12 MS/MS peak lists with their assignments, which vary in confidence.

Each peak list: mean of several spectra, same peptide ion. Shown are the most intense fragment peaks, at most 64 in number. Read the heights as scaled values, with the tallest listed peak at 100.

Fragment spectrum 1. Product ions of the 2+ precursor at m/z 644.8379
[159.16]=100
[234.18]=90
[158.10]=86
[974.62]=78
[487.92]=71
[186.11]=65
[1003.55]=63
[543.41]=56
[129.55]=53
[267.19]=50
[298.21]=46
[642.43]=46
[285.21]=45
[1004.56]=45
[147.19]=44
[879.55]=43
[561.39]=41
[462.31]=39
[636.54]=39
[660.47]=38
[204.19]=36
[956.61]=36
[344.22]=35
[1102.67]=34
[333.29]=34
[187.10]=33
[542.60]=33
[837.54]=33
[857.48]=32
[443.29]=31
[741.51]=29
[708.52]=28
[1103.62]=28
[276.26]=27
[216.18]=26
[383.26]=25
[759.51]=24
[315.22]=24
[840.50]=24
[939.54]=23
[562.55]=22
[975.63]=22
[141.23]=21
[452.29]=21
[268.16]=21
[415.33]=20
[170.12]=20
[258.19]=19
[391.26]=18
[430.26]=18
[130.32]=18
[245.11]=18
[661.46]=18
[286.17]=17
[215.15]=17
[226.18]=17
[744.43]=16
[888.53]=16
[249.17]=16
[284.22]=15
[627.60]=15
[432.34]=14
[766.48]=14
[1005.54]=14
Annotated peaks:
147.19  y1 +K
234.18  y2 +S
333.29  y3 +V
432.34  y4 +V
708.52  y6 +YL
837.54  y7 +E
974.62  y8 +H
487.92  y8^2
1102.67  y9 +Q
315.22  b2 +WQ
452.29  b3 +H
744.43  b5 +EY
857.48  b6 +L
956.61  b7 +V
216.18  y2-18
415.33  y4-17
298.21  b2-17
840.50  b6-17
939.54  b7-17
975.63  y8 isotope
1103.62  y9 isotope
Peptide: WQHEYLVVSK, 99%
Matched intensity: 34%; Order not fixed by the main ion series: none

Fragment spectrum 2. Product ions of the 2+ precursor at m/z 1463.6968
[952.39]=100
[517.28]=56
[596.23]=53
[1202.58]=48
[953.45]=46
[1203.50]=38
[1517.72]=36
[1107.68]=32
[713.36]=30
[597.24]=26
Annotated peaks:
517.28  y4
952.39  y7 +C(cam)FQ
1202.58  y9 +HL
1517.72  y12 +GEE
1107.68  y17^2
713.36  b7
596.23  b6-18
953.45  y7 isotope
1203.50  y9 isotope
Peptide: VTVQGEVIEFC(cam)FGEEHLC(cam)FQTLQR, 60%; none of these, 40%

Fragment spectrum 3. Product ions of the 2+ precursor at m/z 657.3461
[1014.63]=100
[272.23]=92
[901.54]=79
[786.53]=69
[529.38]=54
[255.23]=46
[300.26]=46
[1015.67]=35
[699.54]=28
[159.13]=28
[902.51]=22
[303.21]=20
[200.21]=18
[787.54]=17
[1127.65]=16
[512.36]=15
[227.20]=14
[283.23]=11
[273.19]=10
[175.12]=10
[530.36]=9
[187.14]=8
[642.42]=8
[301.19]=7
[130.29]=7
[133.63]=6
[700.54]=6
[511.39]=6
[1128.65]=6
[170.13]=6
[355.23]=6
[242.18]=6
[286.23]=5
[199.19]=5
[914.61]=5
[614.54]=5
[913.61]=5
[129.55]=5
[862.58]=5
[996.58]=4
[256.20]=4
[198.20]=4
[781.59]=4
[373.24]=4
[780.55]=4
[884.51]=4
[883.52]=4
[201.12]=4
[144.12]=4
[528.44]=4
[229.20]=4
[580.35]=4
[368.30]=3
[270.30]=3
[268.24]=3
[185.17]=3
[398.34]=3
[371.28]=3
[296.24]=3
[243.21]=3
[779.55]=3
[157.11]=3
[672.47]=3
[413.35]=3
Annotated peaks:
175.12  y1 +R
303.21  y2 +Q
529.38  y4 +PE
642.42  y5 +L
699.54  y6 +G
786.53  y7 +S
901.54  y8 +D
1014.63  y9 +I
1127.65  y10 +L
300.26  b2 +WL
413.35  b3 +I
528.44  b4 +D
672.47  b6 +SG
157.11  y1-18
286.23  y2-17
511.39  y4-18
512.36  y4-17
883.52  y8-18
884.51  y8-17
996.58  y9-18
283.23  b2-17
272.23  a2
530.36  y4 isotope
700.54  y6 isotope
787.54  y7 isotope
902.51  y8 isotope
1015.67  y9 isotope
1128.65  y10 isotope
Peptide: WLIDSGLPEQR, 99%
Matched intensity: 73%; Order not fixed by the main ion series: P8-E9

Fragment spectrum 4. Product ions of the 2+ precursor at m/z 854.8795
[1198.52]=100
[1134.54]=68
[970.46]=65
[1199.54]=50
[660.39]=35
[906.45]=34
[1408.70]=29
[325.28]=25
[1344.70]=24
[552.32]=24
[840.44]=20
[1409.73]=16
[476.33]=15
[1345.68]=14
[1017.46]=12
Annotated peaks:
552.32  y4
970.46  y8
1198.52  y10 +VE
1408.70  y12 +PI
1199.54  y10 isotope
1409.73  y12 isotope
Peptide: VSNPIVEMDGDEM(ox)TR, 60%; VSNPIVEM(ox)DGDEMTR, 30%

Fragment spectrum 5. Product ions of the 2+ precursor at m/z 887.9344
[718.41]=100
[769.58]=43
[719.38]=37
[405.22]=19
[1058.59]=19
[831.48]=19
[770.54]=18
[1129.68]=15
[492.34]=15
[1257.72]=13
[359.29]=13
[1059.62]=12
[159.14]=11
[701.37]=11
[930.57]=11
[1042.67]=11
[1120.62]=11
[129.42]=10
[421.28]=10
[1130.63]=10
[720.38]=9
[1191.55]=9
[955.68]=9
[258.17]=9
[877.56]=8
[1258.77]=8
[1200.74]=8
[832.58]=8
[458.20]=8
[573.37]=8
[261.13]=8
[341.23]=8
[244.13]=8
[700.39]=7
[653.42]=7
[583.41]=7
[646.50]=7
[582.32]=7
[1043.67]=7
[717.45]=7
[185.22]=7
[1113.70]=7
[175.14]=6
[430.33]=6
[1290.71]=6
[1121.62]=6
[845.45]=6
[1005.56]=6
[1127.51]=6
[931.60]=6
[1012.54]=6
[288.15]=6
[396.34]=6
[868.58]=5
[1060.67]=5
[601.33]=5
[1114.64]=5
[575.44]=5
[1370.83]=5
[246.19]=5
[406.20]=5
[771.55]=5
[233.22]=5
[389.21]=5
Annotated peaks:
261.13  y2 +NK
421.28  y3 +C(cam)
492.34  y4 +A
718.41  y6 +PE
831.48  y7 +I
930.57  y8 +V
1058.59  y10 +GA
1129.68  y11 +A
1200.74  y12 +A
1257.72  y13 +G
1370.83  y14 +L
258.17  b2 +WA
405.22  b3 +M(ox)
575.44  b5 +LG
646.50  b6 +A
717.45  b7 +A
845.45  b9 +GA
244.13  y2-17
701.37  y6-17
406.20  b3 isotope
719.38  y6 isotope
832.58  y7 isotope
931.60  y8 isotope
1059.62  y10 isotope
1130.63  y11 isotope
1258.77  y13 isotope
Peptide: WAM(ox)LGAAGAVIPEAC(cam)NK, 95%
Matched intensity: 54%; Order not fixed by the main ion series: W1-A2, G8-A9, P12-E13, N16-K17

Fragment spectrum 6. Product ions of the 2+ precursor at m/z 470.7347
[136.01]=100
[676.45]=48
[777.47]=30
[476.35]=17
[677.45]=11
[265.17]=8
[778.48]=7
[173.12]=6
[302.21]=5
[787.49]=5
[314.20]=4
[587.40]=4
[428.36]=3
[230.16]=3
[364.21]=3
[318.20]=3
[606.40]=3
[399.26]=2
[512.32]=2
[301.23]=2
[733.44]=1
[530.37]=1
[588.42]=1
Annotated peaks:
476.35  y4
676.45  y6 +AE
777.47  y7 +T
265.17  b2 +YT
587.40  y5-18
318.20  b3-18
677.45  y6 isotope
778.48  y7 isotope
Peptide: YTAELSEK, 90%
Matched intensity: 48%; Order not fixed by the main ion series: A3-E4, L5-K8

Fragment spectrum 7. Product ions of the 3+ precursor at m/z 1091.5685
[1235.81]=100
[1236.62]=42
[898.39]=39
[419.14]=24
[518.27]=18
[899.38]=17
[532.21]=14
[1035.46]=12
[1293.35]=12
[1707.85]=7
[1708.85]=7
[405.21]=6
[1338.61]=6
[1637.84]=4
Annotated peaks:
898.39  y8
1035.46  y9 +H
1338.61  y12 +SSE
1235.81  y24^2
1293.35  y25^2 +D
518.27  b5
899.38  y8 isotope
Peptide: VVVGYIGDPAPALTLVAAINSSEHPGESQQPR, 90%
Matched intensity: 66%; Order not fixed by the main ion series: V1-Y5, I6-G7, P9-N20, S21-E23, P25-R32

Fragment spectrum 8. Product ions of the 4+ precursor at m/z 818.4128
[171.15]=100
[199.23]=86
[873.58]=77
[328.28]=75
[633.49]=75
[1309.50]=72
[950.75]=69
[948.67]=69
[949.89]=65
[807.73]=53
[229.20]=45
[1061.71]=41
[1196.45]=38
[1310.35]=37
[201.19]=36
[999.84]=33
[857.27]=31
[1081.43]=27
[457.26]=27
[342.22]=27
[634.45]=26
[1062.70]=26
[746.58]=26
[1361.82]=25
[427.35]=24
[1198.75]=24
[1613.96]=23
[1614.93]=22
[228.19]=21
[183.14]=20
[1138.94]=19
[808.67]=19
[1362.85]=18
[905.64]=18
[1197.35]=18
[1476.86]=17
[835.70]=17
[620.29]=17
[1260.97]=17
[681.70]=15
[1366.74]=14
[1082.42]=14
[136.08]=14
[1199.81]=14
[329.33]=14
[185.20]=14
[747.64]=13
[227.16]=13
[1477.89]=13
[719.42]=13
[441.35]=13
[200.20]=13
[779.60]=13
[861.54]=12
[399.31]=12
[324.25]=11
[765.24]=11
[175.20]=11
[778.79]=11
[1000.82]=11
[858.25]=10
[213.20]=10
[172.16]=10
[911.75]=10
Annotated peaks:
175.20  y1 +R
633.49  y5
746.58  y6 +L
948.67  y8 +MA
1061.71  y9 +L
1198.75  y10 +H
1361.82  y11 +Y
681.70  y11^2
1476.86  y12 +D
1613.96  y13 +H
807.73  y13^2
857.27  y14^2 +V
999.84  y16^2 +VW
1081.43  y17^2 +Y
1138.94  y18^2 +D
1196.45  y19^2 +D
1260.97  y20^2 +E
1309.50  y21^2 +P
873.58  y21^3
199.23  b2 +VV
328.28  b3 +E
427.35  b4 +V
171.15  a2
399.31  a4
136.08  imm. Y
634.45  y5 isotope
747.64  y6 isotope
1062.70  y9 isotope
1199.81  y10 isotope
1362.85  y11 isotope
1477.89  y12 isotope
1614.93  y13 isotope
Peptide: VVEVINPEDDYVWVHDYHLMALPTFLR, 99%
Matched intensity: 64%; Order not fixed by the main ion series: I5-N6, V12-W13, M20-A21, P23-L26

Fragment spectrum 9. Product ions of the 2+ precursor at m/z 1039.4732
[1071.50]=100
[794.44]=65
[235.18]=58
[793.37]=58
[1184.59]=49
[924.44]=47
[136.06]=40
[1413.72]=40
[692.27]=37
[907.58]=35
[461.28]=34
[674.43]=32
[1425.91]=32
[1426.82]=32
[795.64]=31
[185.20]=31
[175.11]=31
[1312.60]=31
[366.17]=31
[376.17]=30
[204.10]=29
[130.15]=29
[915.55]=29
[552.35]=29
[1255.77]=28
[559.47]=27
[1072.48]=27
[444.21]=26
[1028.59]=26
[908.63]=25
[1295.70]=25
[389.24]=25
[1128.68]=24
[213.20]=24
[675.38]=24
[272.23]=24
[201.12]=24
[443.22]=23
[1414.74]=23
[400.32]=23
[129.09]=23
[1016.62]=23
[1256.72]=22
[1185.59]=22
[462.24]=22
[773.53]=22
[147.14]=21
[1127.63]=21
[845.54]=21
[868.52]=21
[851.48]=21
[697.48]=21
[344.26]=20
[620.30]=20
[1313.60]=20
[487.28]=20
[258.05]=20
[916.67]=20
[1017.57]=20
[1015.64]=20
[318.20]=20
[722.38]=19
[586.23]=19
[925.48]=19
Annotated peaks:
147.14  y1 +K
204.10  y2 +G
461.28  y4 +QE
692.27  y6 +AC(cam)
793.37  y7 +T
924.44  y8 +M
1071.50  y9 +F
1184.59  y10 +L
1312.60  y11 +Q
1413.72  y12 +T
235.18  b2 +YA
366.17  b3 +M
552.35  b5 +AD
129.09  y1-18
130.15  y1-17
443.22  y4-18
444.21  y4-17
1295.70  y11-17
925.48  y8 isotope
1072.48  y9 isotope
1185.59  y10 isotope
1313.60  y11 isotope
1414.74  y12 isotope
Peptide: YAMADLTQLFMTAC(cam)QEGK, 99%
Matched intensity: 43%; Order not fixed by the main ion series: Y1-A2, A4-D5, A13-C14, Q15-E16

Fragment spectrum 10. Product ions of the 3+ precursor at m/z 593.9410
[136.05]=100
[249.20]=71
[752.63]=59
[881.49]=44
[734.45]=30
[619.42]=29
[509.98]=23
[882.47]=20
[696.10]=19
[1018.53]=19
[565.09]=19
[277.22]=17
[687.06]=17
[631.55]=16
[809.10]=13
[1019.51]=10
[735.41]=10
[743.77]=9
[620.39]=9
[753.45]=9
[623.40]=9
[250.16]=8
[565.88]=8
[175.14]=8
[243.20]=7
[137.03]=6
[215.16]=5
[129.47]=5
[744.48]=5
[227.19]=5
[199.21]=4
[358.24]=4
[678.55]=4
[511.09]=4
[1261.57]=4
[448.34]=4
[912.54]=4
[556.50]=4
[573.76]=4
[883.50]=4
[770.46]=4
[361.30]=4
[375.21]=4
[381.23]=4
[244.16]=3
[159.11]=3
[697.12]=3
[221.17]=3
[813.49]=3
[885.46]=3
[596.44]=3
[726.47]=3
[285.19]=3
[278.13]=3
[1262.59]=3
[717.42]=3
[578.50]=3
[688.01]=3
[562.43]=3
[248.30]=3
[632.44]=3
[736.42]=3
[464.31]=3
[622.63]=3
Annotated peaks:
175.14  y1 +R
361.30  y2 +W
448.34  y3 +S
562.43  y4 +N
619.42  y5 +G
734.45  y6 +D
881.49  y7 +F
1018.53  y8 +H
509.98  y8^2
573.76  y9^2 +Q
1261.57  y10 +D
631.55  y10^2
696.10  y11^2 +E
752.63  y12^2 +L
809.10  y13^2 +L
277.22  b2 +YL
717.42  y6-17
565.09  y9-18^2
687.06  y11-18^2
744.48  b6-18
249.20  a2
136.05  imm. Y
159.11  imm. W
620.39  y5 isotope
735.41  y6 isotope
882.47  y7 isotope
1019.51  y8 isotope
1262.59  y10 isotope
Peptide: YLLEDQHFDGNSWR, 99%
Matched intensity: 78%; Order not fixed by the main ion series: none

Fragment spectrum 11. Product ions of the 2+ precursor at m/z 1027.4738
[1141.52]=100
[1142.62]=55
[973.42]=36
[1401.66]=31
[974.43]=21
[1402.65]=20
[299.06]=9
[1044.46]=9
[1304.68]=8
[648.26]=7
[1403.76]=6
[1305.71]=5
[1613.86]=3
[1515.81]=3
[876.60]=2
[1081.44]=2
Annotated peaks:
876.60  y9
973.42  y10 +P
1044.46  y11 +A
1141.52  y12 +P
1304.68  y13 +Y
1401.66  y14 +P
1515.81  y15 +N
1081.44  b9
299.06  a2 or y3-18
974.43  y10 isotope
1142.62  y12 isotope
1305.71  y13 isotope
1402.65  y14 isotope
Peptide: YYDPNPYPAPAYGNPGAAR, 90%
Matched intensity: 95%; Order not fixed by the main ion series: Y1-P4, A11-R19

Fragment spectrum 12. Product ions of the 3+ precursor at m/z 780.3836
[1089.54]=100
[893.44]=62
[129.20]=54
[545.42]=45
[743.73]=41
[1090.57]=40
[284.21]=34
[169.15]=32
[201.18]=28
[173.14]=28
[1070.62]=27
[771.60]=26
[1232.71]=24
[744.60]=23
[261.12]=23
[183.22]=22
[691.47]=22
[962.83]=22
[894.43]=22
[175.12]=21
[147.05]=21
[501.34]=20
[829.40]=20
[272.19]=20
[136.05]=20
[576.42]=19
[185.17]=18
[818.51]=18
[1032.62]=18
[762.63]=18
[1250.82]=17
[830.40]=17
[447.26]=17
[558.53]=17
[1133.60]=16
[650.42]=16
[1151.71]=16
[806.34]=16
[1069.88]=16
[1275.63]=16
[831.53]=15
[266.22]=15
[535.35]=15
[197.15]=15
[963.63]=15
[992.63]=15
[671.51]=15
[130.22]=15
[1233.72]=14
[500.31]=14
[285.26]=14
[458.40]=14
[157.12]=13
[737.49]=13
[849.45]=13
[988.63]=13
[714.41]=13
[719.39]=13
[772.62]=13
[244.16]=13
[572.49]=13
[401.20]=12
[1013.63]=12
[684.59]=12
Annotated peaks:
147.05  y1 +K
261.12  y2 +N
447.26  y4 +AN(deam)
691.47  y6 +DE
806.34  y7 +D
893.44  y8 +S
992.63  y9 +V
1089.54  y10 +P
545.42  y10^2
1275.63  y12 +SV
771.60  y14^2 +HE
201.18  b2 +VT
1151.71  b11
1250.82  b12 +V
129.20  y1-18
244.16  y2-17
183.22  b2-18
284.21  b3-18
1232.71  b12-18
173.14  a2
671.51  a7
576.42  y5 or b11^2
894.43  y8 isotope
1090.57  y10 isotope
1233.72  b12-18 isotope
Peptide: VTTIGNIVHESVPVSDDEAN(deam)NK, 90%; VTTIGNIVHESVPVSDDEANN(deam)K, 10%
Matched intensity: 51%; Order not fixed by the main ion series: V1-T2, T3-V8, H9-E10, D17-E18, A19-N20

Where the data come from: The sample was taken from Zea mays. The experiment used HCD for fragmentation. Low-resolution MS/MS; allow 0.5 m/z on fragment masses.